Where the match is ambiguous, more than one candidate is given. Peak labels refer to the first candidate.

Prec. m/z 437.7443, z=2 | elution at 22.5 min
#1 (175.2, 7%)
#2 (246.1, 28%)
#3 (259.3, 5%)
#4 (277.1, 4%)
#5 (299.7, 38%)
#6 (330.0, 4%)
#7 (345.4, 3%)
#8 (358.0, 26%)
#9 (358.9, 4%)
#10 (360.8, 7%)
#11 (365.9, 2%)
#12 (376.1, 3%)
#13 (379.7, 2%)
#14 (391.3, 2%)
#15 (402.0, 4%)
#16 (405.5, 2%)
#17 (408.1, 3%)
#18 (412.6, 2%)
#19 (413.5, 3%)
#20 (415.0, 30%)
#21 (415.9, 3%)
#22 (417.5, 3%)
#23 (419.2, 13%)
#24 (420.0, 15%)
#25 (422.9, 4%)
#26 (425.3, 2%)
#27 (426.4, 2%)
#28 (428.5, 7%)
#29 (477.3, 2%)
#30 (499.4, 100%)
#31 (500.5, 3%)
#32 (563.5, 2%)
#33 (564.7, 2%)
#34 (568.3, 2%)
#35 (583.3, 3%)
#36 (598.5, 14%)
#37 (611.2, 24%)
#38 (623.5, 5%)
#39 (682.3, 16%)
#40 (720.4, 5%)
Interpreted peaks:
175.2: y1
246.1: y2
259.3: b2-H2O
277.1: b2
299.7: y6++
345.4: y3
376.1: b3
499.4: y5
500.5: y5 M+1
598.5: y6
682.3: b7-H2O
Peptide call: EFVGPVAR (high, 98%)
Mods: none; Chemical formula: C40H63N11O11; Share of listed intensity explained: 54%; Backbone bonds with an ion: 5 of 7; Order not shown by the fragments: E1-F2, G4-P5

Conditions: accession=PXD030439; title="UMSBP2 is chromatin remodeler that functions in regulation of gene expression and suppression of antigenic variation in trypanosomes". In terms of species, the sample is from Trypanosoma brucei. Sample details: material: cell lysate; treatment: affinity pull-down with TbUMSBP2 bait; extract: high-salt eluate, SDS-PAGE gel band, tryptic digest. The peptides result from digestion with trypsin. How were the spectra acquired? On LTQ Orbitrap, using CID. The fragment scans are low resolution (about ±0.5 m/z).